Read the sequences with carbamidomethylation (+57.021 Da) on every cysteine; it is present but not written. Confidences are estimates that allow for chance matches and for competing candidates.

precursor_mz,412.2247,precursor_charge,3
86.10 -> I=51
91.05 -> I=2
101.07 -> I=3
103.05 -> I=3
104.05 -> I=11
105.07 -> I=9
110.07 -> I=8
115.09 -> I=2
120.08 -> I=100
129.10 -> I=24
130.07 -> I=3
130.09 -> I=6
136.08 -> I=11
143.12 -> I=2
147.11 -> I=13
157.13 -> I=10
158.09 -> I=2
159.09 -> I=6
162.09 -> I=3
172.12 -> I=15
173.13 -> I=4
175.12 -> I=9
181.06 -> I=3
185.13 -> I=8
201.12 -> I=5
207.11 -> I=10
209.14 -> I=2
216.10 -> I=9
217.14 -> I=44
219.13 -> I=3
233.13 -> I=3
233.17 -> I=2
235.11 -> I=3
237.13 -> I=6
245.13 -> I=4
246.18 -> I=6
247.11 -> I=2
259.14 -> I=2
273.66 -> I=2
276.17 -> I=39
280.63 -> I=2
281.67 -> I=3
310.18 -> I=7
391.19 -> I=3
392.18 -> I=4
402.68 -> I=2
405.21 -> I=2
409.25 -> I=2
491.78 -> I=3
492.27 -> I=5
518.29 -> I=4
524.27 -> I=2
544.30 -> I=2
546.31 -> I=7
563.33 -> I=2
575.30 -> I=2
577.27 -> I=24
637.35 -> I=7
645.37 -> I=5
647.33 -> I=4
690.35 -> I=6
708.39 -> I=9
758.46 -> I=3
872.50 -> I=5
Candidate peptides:
1. FSQNLVHVYK | 99%
Modifications: none
Calculated mass: 1233.6506 Da
Protein: Neurobeachin-like protein 2 (NBEAL2, Q6ZNJ1)
Protein positions: 691-700
Protein's organism: Homo sapiens
Observed mass: 1233.652 Da
Fragment annotation:
147.11 → y1
310.18 → y2
409.25 → y3
546.31 → y4
273.66 → y4++
645.37 → y5
758.46 → y6
872.50 → y7
544.30 → y9++
235.11 → b2
129.10 → y1-H2O
130.09 → y1-NH3
492.27 → y8-NH3++
207.11 → a2
209.14 → internal-VH-CO
216.10 → internal-SQ
237.13 → internal-VH
86.10 → Imm-L/I
101.07 → Imm-Q
110.07 → Imm-H
120.08 → Imm-F
136.08 → Imm-Y

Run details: Sample species: Homo sapiens. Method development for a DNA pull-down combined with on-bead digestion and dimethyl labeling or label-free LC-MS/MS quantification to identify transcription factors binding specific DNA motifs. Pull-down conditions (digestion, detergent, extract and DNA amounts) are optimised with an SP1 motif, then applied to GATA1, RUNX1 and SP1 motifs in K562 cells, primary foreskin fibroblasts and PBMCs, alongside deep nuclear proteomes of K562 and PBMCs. The sample: material: peripheral blood mononuclear cell nuclear extract; treatment: none (nuclear proteome); extract: nuclear extract, FASP digest; method: label-free, SAX fractionation; fraction: SAX pH 8. Ions fragmented via HCD.